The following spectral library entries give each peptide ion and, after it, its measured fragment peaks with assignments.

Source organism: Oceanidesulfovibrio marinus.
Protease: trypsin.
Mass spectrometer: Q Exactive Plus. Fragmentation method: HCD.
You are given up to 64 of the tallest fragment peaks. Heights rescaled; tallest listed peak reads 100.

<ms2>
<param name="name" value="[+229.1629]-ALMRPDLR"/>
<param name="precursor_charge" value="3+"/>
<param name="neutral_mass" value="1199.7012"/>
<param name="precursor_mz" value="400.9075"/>
<m_z>104.053 110.071 112.087 115.087 116.071 136.076 156.113 157.108 157.133 158.092 175.119 205.639 213.087 219.636 220.889 221.707 230.170 248.180 249.160 250.645 271.121 271.176 273.212 274.670 287.171 287.191 288.202 301.168 301.207 337.223 351.219 359.239 372.280 381.224 382.194 403.229 408.259 410.271 414.291 416.260 418.994 421.267 438.265 456.759 457.259 470.271 488.282 500.281 513.359 513.804 521.796 522.803 523.798 531.287 545.332 562.358 601.326 601.372 684.406 687.379 755.388 756.389 758.395 759.395</m_z>
<I>10 11 7 7 6 38 4 3 2 10 34 10 3 4 2 3 10 4 2 6 3 8 3 2 3 2 100 3 17 3 14 5 4 5 2 3 2 3 21 2 14 13 25 3 88 2 13 13 2 4 4 6 4 2 7 3 2 8 3 3 3 4 4 5</I>
<assignment>"imm M" "" "imm R-NH3" "" "" "" "" "y1-H2O" "" "y1-NH3" "y1" "" "int PD" "" "" "" "cleaved tag" "" "" "y4^2+" "" "y2-NH3" "a1" "" "" "" "y2" "" "b1" "" "b4^2+" "" "" "" "" "y3" "" "" "b2" "" "" "" "" "" "b6^2+" "" "" "y4" "" "b7^2+" "" "" "" "" "b3" "" "" "" "b4-NH3" "" "" "" "" ""</assignment>
</ms2>
P(correct): 99%

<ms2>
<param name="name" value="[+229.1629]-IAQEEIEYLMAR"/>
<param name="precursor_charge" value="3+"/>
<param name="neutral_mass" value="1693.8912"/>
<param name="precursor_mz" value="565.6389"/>
<m_z>101.071 102.055 116.071 120.081 136.076 158.092 165.055 175.119 182.081 193.097 197.128 213.087 215.139 229.129 230.170 231.097 239.102 241.082 243.133 246.156 247.107 249.159 259.092 265.119 271.678 277.154 293.112 315.259 322.187 325.715 336.199 343.253 352.113 360.169 365.238 376.275 377.196 388.186 400.720 406.197 414.291 430.285 431.317 436.229 490.280 514.355 527.373 542.349 559.328 624.883 643.396 653.343 657.420 671.392 682.919 715.417 764.375 772.441 782.384 800.434 895.468 913.518 1024.516 1042.561</m_z>
<I>7 82 4 7 65 7 4 44 12 8 10 5 11 11 10 4 9 26 13 23 5 8 14 5 9 7 8 6 4 6 10 24 7 11 4 6 46 7 7 9 57 4 11 5 43 5 4 55 19 4 7 71 4 66 10 10 12 13 72 100 24 11 4 14</I>
<assignment>"imm Q" "imm E" "" "" "imm Y" "y1-NH3" "" "y1" "" "" "" "" "int EI-CO" "y2-NH3" "cleaved tag" "int EE-CO" "" "int EE-H2O" "int EI" "y2" "" "int YL-CO" "int EE" "int EY-CO" "" "int YL" "int EY" "a1" "" "" "" "b1" "" "y3-NH3" "" "" "y3" "int IEY-H2O" "" "int IEY" "b2" "" "" "" "y4" "a3" "" "b3" "" "" "a4" "y5" "" "b4" "" "" "y6-H2O" "a5" "y6" "b5" "y7" "b6" "y8" "b7"</assignment>
</ms2>
P(correct): 99%

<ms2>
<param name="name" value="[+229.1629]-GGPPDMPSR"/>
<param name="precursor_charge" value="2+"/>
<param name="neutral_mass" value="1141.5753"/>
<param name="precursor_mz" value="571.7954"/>
<m_z>104.053 110.071 112.087 116.071 136.076 142.945 155.081 158.092 171.113 175.119 179.092 199.108 207.087 221.284 230.170 248.181 287.191 327.165 342.177 343.253 344.212 344.249 359.204 376.275 388.219 389.673 421.696 423.734 438.737 441.264 469.237 472.230 473.217 473.254 490.243 530.295 535.935 536.268 537.614 539.295 540.763 541.938 542.272 550.835 562.328 562.790 563.824 581.357 604.341 652.342 653.344 675.379 702.324 746.411 772.404 784.387 799.375 837.437 856.395 913.421 945.512 984.453 987.464 988.466</m_z>
<I>6 16 4 3 6 3 4 5 7 27 5 14 4 11 29 10 6 3 19 4 10 2 5 11 2 3 2 2 7 2 3 3 3 3 100 3 3 2 4 3 3 4 2 6 3 5 2 6 3 3 80 4 2 3 8 14 3 3 2 4 4 10 9 12</I>
<assignment>"imm M" "" "imm R-NH3" "" "" "" "int GP" "y1-NH3" "" "y1" "" "" "" "" "cleaved tag" "" "b1" "" "y3-NH3" "" "b2" "" "y3" "" "" "" "" "" "" "b3" "" "y4-H2O" "y4-NH3" "" "y4" "" "" "" "" "" "" "" "" "" "" "p-H2O^2+" "" "" "" "" "b5" "" "y6" "" "" "b6" "y7" "" "y8" "" "" "" "" ""</assignment>
</ms2>
P(correct): 99%

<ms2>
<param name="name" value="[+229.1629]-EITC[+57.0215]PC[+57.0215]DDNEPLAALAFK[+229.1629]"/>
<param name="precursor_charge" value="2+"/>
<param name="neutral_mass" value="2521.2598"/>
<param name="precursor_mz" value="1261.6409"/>
<m_z>140.178 140.185 140.234 140.241 183.149 230.170 248.180 282.181 301.675 315.398 315.523 331.217 359.212 376.275 444.301 472.296 522.341 523.344 529.317 545.350 573.344 594.381 642.365 689.350 705.380 707.466 715.366 731.234 732.302 732.374 733.375 778.502 849.539 895.452 962.625 975.471 990.460 1058.674 1059.677 1105.486 1188.722 1220.513 1239.631 1252.633 1253.130 1302.763 1334.553 1417.790 1435.609 1463.599 1532.813 1673.740 1744.772 1789.900 1815.812 1928.887 1949.931 1999.938 2050.980 2147.001 2164.042 2293.098 2364.151 2365.147</m_z>
<I>17 10 17 10 6 57 4 8 4 5 5 13 65 85 16 66 5 75 6 5 50 74 9 6 30 45 13 6 16 5 100 45 28 9 4 4 11 6 77 42 12 43 7 33 62 38 11 32 6 55 5 9 12 49 12 12 10 12 11 9 5 4 8 16</I>
<assignment>"" "" "" "" "" "cleaved tag" "" "int PLA" "" "" "" "a1" "b1" "y1" "a2" "b2" "" "y2" "" "a3" "b3" "y3" "" "" "a4" "y4" "b4-H2O" "int PC[+57.0215]DDNE" "" "" "b4" "y5" "y6" "y14^2+" "y7" "y15^2+" "b6" "" "y8" "b7" "y9" "b8" "" "p-H2O^2+" "p-NH3^2+" "y10" "b9" "y11" "a10" "b10" "y12" "b12" "b13" "y14" "b14" "b15" "y15" "b16" "y16" "b17" "" "" "" ""</assignment>
</ms2>
P(correct): 99%